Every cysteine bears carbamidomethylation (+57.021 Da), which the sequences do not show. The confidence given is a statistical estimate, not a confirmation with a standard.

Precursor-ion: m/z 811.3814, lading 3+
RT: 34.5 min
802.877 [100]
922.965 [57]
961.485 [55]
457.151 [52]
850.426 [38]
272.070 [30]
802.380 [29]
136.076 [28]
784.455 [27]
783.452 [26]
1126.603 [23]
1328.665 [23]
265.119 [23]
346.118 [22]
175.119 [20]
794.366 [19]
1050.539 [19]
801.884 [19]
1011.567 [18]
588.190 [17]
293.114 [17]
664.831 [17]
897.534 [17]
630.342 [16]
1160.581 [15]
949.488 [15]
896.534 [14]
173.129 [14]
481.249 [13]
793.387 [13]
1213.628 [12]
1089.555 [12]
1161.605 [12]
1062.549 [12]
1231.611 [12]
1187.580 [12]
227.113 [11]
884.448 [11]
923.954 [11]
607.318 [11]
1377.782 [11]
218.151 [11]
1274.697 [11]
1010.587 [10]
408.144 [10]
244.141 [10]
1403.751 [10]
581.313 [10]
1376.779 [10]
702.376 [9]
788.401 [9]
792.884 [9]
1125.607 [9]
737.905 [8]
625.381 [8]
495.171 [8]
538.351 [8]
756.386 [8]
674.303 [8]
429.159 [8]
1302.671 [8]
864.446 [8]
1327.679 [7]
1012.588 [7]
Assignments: 175.119 [y(1)], 961.485 [y(9)], 481.249 [y(9)^2+], 1160.581 [y(11)], 1231.611 [y(12)], 788.401 [y(16)^2+], 922.965 [y(19)^2+], 272.070 [b(2)], 457.151 [b(4)], 588.190 [b(5)], 429.159 [a(4)], 346.118 [internal CGQ]
Proposed peptide: (pyro)-QCGQMPATATTAAAQPPTAHGPER
Match confidence: strong, 90%
Elemental formula: C100H158N32O35S2
Monoisotopic mass: 2431.1009 Da
Explained intensity: 27%
Backbone bonds with an ion: 8 of 23
Source protein: BAG family molecular chaperone regulator 3 (Bag3, Q9JLV1)
Position in protein: 153-176
Taxon: Mus musculus
Measured neutral mass: 2431.122 Da
Residues whose order the peaks leave open: Q1-C2, G3-Q4, P6-T8, A9-A12, A14-Q15, P16-E23

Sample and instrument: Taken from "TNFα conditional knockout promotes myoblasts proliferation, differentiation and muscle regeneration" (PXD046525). Source organism: Mus musculus. The proteins had been digested by trypsin. Instrument: Orbitrap Exploris 480; fragmentation: HCD.